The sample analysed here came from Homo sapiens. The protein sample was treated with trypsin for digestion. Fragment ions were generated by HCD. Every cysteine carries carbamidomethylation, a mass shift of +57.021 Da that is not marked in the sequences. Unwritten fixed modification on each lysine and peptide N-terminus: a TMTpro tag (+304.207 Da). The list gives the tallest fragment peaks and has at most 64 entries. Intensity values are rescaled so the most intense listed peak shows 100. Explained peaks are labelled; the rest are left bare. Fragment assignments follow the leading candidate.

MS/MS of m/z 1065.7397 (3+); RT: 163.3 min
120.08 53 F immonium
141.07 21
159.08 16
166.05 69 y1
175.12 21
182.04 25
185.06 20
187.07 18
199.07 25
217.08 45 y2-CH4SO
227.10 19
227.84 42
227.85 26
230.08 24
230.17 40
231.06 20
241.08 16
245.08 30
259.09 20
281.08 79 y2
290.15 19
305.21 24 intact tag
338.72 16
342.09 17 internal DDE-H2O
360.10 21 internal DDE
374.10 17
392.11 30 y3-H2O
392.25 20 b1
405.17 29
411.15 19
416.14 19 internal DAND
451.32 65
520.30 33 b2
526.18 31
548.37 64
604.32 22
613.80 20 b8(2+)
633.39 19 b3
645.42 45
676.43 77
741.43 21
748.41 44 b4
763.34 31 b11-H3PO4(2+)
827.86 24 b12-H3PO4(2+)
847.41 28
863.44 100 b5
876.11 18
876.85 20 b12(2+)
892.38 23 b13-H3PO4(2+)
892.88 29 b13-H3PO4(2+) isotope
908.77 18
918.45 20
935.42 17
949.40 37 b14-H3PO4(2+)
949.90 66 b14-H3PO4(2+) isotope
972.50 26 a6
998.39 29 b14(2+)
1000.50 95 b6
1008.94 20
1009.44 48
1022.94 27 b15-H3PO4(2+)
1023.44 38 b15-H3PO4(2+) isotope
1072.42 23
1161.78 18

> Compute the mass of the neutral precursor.
3194.197 Da, which is the difference m/z − 1.00728 multiplied by 3.

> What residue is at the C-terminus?
M, that is, methionine.

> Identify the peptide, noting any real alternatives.
SQLDDHPES(+79.97)DDEENFIDANDDEDM(+15.99) (99%)